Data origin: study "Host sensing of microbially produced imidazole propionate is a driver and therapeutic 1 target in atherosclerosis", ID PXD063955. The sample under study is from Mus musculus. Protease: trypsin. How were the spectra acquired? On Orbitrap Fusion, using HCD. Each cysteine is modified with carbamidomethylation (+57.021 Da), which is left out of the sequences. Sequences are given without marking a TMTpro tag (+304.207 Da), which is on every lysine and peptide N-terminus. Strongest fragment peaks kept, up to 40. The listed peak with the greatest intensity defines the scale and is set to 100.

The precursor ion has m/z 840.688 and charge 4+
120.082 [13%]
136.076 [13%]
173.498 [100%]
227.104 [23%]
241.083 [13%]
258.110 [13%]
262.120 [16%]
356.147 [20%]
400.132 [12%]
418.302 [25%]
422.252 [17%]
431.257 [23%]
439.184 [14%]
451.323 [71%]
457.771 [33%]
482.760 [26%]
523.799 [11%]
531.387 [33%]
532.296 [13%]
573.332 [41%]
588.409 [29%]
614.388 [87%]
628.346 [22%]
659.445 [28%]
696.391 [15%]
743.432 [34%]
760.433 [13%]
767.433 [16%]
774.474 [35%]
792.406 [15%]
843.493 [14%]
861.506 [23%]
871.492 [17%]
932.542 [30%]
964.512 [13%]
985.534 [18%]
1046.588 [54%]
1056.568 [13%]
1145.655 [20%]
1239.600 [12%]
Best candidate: LLGADSANVFNIQEPEETAANQEYK [99%]
Mods: only the fixed ones
Molecular formula: C135[13C]14H233N33[15N]4O50
Calculated monoisotopic mass: 3358.7178 Da
Share of listed intensity explained: 62%
Backbone bonds with an ion: 16 of 24
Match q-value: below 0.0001
Interpreted peaks:
120.082 [13%] [imm. F]
136.076 [13%] [imm. Y]
173.498 [100%] [?]
227.104 [23%] [EP internal]
241.083 [13%] [?]
258.110 [13%] [QE internal]
262.120 [16%] [FN internal]
356.147 [20%] [EPE internal]
400.132 [12%] [?]
418.302 [25%] [b1]
422.252 [17%] [?]
431.257 [23%] [?]
439.184 [14%] [?]
451.323 [71%] [y1]
457.771 [33%] [?]
482.760 [26%] [?]
523.799 [11%] [?]
531.387 [33%] [b2]
532.296 [13%] [?]
573.332 [41%] [?]
588.409 [29%] [b3]
614.388 [87%] [y2]
628.346 [22%] [?]
659.445 [28%] [b4]
696.391 [15%] [?]
743.432 [34%] [y3]
760.433 [13%] [?]
767.433 [16%] [?]
774.474 [35%] [b5]
792.406 [15%] [y11++]
843.493 [14%] [b6-H2O]
861.506 [23%] [b6]
871.492 [17%] [y4]
932.542 [30%] [b7]
964.512 [13%] [?]
985.534 [18%] [y5]
1046.588 [54%] [b8]
1056.568 [13%] [y6]
1145.655 [20%] [b9]
1239.600 [12%] [?]